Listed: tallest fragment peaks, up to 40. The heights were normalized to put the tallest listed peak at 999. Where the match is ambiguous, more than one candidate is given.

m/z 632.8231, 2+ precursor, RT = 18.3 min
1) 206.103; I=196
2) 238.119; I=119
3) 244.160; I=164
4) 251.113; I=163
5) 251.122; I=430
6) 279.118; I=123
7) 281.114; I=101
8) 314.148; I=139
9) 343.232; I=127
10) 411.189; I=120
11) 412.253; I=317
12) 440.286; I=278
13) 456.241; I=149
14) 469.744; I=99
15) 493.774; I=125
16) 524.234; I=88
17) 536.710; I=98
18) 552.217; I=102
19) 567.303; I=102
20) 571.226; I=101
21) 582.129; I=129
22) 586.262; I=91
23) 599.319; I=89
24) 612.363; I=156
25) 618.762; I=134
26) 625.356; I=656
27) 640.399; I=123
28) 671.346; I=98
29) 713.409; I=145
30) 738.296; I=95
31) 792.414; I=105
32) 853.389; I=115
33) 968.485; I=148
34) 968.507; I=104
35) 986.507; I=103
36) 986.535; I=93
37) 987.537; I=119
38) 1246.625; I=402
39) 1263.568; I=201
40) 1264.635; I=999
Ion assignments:
- a2, 251.122
- b2, 279.118
- y4, 412.253
- y10(2+), 493.774
- a5, 524.234
- b5, 552.217
- y11(2+), 567.303
- y6, 612.363
- y7, 713.409
- b8, 853.389
- y10-H2O, 968.507
- y10, 986.535
- precursor, 1264.635
Proposed sequence: MFGS(-h2o)FTTVPAPK
Estimated probability: 0.35
Measured neutral mass: 1263.632 Da

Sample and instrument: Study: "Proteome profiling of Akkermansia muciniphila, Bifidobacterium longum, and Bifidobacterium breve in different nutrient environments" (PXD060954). Material from Akkermansia muciniphila ATCC BAA-835 was analysed. The study asks how glycans shape growth and protein expression of Akkermansia muciniphila, Bifidobacterium breve and Bifidobacterium longum in monoculture and pairwise co-culture. Cultures were grown anaerobically for 24 h in BHI base medium alone or with glucose + N-acetylglucosamine, mucin or arabinoxylan, with three biological replicates each, and analysed by label-free proteomics. Recorded for this sample: strain: ATCC BAA-835; treatment: monoculture; medium: BHI base medium; material: cell pellet; time: 24 h. The peptides come from proteins digested with trypsin. Recorded on timsTOF Pro.